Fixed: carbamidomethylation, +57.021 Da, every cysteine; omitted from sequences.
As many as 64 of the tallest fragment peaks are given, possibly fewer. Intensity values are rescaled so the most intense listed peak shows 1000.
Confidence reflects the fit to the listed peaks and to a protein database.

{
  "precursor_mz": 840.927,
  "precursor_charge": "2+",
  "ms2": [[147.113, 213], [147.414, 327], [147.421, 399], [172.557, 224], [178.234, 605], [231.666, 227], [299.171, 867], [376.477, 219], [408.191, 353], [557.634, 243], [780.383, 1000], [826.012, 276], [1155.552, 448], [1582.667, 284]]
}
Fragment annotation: y1 at 147.113; y3 at 408.191; y9 at 1155.552; b3 at 299.171
Rank 1: VAQVQDFILQMCTK
Estimated confidence: highly likely
Mods: only the fixed ones
Elemental formula: C73H121N19O22S2
Calculated monoisotopic mass: 1679.8375 Da
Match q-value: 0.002
Neutral mass: 1679.839 Da

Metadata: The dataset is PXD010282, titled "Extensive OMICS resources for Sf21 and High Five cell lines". Species in the dataset: Spodoptera frugiperda and Trichoplusia ni. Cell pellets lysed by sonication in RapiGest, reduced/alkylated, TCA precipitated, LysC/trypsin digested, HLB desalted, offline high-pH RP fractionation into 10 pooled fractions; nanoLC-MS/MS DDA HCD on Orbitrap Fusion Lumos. Cleaved with trypsin. Multiply charged fragments may be listed at their singly charged m/z, since the data were charge-deconvoluted.